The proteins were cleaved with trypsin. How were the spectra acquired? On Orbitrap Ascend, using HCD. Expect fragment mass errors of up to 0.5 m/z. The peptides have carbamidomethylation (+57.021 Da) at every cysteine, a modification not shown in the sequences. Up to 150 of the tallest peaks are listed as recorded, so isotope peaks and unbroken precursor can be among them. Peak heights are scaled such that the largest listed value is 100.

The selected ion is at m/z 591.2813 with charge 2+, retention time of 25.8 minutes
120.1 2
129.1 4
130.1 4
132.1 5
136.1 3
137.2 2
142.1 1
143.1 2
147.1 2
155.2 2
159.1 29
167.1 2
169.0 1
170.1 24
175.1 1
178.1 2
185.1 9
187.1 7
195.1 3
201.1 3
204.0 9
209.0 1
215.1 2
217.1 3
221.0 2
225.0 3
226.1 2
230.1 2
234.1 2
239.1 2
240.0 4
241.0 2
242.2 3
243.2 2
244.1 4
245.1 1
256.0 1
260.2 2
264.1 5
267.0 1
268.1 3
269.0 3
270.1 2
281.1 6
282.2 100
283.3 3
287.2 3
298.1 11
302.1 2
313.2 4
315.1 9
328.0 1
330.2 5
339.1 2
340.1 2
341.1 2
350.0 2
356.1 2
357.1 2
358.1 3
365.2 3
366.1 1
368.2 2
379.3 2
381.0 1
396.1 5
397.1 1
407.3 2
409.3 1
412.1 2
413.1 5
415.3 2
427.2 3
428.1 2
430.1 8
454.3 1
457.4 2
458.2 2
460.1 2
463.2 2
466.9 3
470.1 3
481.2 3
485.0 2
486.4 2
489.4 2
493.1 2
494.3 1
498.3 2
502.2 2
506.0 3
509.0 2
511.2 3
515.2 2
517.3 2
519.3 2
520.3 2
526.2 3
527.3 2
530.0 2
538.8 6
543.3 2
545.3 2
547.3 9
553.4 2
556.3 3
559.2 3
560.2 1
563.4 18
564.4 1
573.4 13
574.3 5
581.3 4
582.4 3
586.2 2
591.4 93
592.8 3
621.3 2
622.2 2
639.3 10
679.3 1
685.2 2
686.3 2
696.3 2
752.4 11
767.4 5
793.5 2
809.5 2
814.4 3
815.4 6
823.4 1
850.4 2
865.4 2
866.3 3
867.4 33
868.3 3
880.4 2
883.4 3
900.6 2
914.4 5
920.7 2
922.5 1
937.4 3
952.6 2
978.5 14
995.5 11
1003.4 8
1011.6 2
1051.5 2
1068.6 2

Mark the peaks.
185.1 y1+, 282.2 y2+, 287.2 a2+, 298.1 b2-NH3+, 315.1 b2+, 413.1 b3-NH3+, 430.1 b3+, 511.2 y4+, 515.2 a4+, 526.2 b4-NH3+, 543.3 b4+, 622.2 y5-NH3+, 639.3 y5+, 752.4 y6+, 767.4 b6-H2O+, 867.4 y7+, 868.3 y7+ isotope, 883.4 b7-NH3+, 978.5 y8-NH3+, 995.5 y8+

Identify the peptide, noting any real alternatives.
#1 WQDIQNDPR(+10.01): secure, 99%